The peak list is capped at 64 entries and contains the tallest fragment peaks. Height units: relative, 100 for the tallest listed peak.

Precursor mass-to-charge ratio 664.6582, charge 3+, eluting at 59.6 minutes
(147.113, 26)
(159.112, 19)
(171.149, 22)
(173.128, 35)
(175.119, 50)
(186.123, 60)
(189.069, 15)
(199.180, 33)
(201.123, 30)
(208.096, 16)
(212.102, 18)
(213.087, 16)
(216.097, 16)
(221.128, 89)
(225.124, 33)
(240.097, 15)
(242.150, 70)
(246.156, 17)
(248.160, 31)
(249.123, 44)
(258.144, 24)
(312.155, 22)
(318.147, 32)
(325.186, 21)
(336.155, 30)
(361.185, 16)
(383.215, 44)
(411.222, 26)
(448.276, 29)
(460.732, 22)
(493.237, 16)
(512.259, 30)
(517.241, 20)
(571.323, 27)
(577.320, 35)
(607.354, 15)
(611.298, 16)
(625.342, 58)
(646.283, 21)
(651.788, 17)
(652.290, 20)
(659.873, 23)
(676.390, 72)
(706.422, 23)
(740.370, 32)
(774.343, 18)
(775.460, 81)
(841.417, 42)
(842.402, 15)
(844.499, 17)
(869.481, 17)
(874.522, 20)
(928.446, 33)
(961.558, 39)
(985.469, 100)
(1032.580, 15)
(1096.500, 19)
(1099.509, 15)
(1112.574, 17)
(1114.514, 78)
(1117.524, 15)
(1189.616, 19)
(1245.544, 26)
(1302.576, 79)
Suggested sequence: IQTFSIGMEGSTDLEHAR
Match probability: 90%
Chemical formula: C84H134N24O30S
Theoretical neutral mass: 1990.9418 Da
Bonds covered: 13 of 17
Source protein: Asparagine synthetase [glutamine-hydrolyzing] (DPMN_014774, A0A9D4NBL2)
Protein positions: 279-296
Species: Dreissena polymorpha
Residues whose order the peaks leave open: I1-Q2, T3-I6
Ion assignments:
175.119	y1 +R
246.156	y2 +A
383.215	y3 +H
512.259	y4 +E
625.342	y5 +L
740.370	y6 +D
841.417	y7 +T
928.446	y8 +S
985.469	y9 +G
493.237	y9++
1114.514	y10 +E
1245.544	y11 +M
1302.576	y12 +G
651.788	y12++
242.150	b2 +IQ
1096.500	y10-H2O
225.124	b2-NH3
325.186	b3-H2O
258.144	int SIG
318.147	int TFS-H2O
336.155	int TFS
652.290	y12++ 13C
Likely interfering peptide: GKPSGFQEQASVVVETVTK (3+), giving y1 147.113, b2 186.123, y2 248.160, y4 448.276, y5 577.320, y6 676.390, y7 775.460, y8 874.522, y9 961.558, b11 1117.524

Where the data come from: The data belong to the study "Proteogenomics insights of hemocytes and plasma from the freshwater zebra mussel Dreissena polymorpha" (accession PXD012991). Sampled organism(s): Dreissena polymorpha. The peptides result from digestion with trypsin. Spectrometer: Q Exactive.